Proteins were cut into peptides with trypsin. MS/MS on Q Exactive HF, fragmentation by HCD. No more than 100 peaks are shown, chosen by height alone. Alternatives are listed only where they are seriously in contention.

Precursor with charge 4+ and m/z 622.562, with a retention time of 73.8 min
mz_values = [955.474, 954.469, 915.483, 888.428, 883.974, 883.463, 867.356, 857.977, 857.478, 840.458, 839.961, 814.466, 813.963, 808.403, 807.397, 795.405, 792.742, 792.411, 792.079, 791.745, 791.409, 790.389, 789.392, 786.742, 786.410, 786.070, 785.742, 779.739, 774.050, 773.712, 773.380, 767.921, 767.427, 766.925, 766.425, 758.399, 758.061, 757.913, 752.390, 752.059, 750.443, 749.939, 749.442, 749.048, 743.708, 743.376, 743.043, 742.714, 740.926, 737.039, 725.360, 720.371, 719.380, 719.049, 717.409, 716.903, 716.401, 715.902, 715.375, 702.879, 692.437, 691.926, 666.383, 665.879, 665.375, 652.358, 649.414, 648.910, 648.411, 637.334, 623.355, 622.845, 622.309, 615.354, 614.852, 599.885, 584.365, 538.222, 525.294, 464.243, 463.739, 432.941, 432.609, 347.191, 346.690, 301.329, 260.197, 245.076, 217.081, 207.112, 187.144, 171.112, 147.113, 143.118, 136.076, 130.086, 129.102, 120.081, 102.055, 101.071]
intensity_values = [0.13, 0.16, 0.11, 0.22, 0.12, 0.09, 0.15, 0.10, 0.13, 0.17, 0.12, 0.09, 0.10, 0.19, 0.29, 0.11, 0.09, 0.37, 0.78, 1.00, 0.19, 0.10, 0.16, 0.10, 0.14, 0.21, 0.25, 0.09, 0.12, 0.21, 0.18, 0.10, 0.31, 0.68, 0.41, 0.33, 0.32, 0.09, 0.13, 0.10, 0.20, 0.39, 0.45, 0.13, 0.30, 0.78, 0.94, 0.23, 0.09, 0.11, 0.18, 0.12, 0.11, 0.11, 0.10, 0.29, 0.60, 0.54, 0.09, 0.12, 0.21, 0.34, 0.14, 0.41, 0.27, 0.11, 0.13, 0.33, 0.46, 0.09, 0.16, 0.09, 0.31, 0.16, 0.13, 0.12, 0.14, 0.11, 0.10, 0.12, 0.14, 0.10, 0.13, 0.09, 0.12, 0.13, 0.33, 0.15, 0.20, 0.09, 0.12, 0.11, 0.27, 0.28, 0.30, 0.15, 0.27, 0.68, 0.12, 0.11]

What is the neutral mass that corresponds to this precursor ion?
Result 2486.219 Da; calc: (m/z − 1.00728) × 4.

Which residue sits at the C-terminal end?
Residue: lysine (K).

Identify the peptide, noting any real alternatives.
  DEQGSAADSEDSPTIEAVRLLRK - 99%

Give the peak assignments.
[(101.071, "Imm-Q"), (102.055, "Imm-E"), (129.102, "y1-H2O"), (130.086, "y1-NH3"), (147.113, "y1"), (217.081, "a2"), (245.076, "b2"), (432.609, "y11^3"), (432.941, "y11^3+i"), (599.885, "y10^2"), (648.411, "y11^2"), (648.910, "y11^2+i"), (649.414, "y11^2+2i"), (691.926, "y12^2"), (740.926, "y13-NH3^2"), (749.442, "y13^2"), (749.939, "y13^2+i"), (750.443, "y13^2+2i"), (791.409, "y22^3"), (813.963, "y14^2"), (814.466, "y14^2+i"), (857.478, "y15^2"), (857.977, "y15^2+i")]
Apparently also in the isolation window: DHADVSNQLYACYAIGK, charge 3, m/z 623.29; its peaks: b5 538.222, y7 725.360, b8 867.356, y8 888.428